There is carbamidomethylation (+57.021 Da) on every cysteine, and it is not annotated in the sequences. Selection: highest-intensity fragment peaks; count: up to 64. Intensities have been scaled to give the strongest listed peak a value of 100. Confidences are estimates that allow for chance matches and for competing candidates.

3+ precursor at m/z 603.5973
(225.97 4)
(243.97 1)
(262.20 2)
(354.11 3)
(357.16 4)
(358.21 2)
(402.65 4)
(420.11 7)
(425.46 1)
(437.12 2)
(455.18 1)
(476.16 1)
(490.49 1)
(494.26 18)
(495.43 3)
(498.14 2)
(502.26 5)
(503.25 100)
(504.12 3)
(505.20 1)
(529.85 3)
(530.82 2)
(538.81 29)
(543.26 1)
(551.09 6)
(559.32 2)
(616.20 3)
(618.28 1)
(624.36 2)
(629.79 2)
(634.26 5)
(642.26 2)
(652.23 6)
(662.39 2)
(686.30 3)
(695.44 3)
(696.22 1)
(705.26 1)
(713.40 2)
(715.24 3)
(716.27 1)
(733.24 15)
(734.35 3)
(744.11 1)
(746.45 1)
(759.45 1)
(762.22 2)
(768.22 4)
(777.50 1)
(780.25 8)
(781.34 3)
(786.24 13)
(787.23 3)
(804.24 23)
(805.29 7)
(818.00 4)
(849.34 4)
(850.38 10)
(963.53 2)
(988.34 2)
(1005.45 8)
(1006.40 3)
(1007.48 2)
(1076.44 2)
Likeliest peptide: CICTVVAPQQTM(+15.99)CS(-18.01)R
Match confidence: 0.85
Competing matches: CICTVVAPQQT(-18.01)M(+15.99)CSR, probability 0.05
The peaks do not settle the modification site.
Theoretical neutral mass: 1807.7838 Da | Cleavages seen: 8 of 14 | Precursor neutral mass: 1807.770 Da | Order not fixed by the main ion series: C1-I2, C3-V5, P8-Q9, M12-S14
Assigned peaks (top candidate):
(225.97 4) = unassigned
(243.97 1) = unassigned
(262.20 2) = unassigned
(354.11 3) = unassigned
(357.16 4) = unassigned
(358.21 2) = unassigned
(402.65 4) = b(7)²⁺
(420.11 7) = unassigned
(425.46 1) = unassigned
(437.12 2) = unassigned
(455.18 1) = unassigned
(476.16 1) = unassigned
(490.49 1) = unassigned
(494.26 18) = y(8)-H2O²⁺
(495.43 3) = unassigned
(498.14 2) = unassigned
(502.26 5) = unassigned
(503.25 100) = y(8)²⁺
(504.12 3) = unassigned
(505.20 1) = unassigned
(529.85 3) = unassigned
(530.82 2) = unassigned
(538.81 29) = y(9)²⁺
(543.26 1) = unassigned
(551.09 6) = y(4)
(559.32 2) = unassigned
(616.20 3) = b(5)-H2O
(618.28 1) = unassigned
(624.36 2) = unassigned
(629.79 2) = b(11)²⁺
(634.26 5) = b(5)
(642.26 2) = unassigned
(652.23 6) = y(5)
(662.39 2) = unassigned
(686.30 3) = unassigned
(695.44 3) = unassigned
(696.22 1) = unassigned
(705.26 1) = unassigned
(713.40 2) = unassigned
(715.24 3) = b(6)-H2O
(716.27 1) = b(6)-H2O M+1
(733.24 15) = b(6)
(734.35 3) = b(6) M+1
(744.11 1) = unassigned
(746.45 1) = unassigned
(759.45 1) = unassigned
(762.22 2) = unassigned
(768.22 4) = y(13)²⁺
(777.50 1) = unassigned
(780.25 8) = y(6)
(781.34 3) = y(6) M+1
(786.24 13) = b(7)-H2O
(787.23 3) = b(7)-H2O M+1
(804.24 23) = b(7)
(805.29 7) = b(7) M+1
(818.00 4) = b(14)²⁺
(849.34 4) = unassigned
(850.38 10) = unassigned
(963.53 2) = unassigned
(988.34 2) = unassigned
(1005.45 8) = y(8)
(1006.40 3) = y(8) M+1
(1007.48 2) = unassigned
(1076.44 2) = y(9)

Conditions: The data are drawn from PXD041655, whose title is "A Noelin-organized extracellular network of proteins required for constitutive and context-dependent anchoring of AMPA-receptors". The study covers Mus musculus and Rattus norvegicus. Sample details: method: Orbitrap Elite, nanoLC-MS/MS, CID top-10, positive; genotype: wild type; treatment: affinity purification with anti-His-tag antibody. Digested with trypsin. Fragmentation technique: CID. Expect fragment mass errors of up to 0.5 m/z.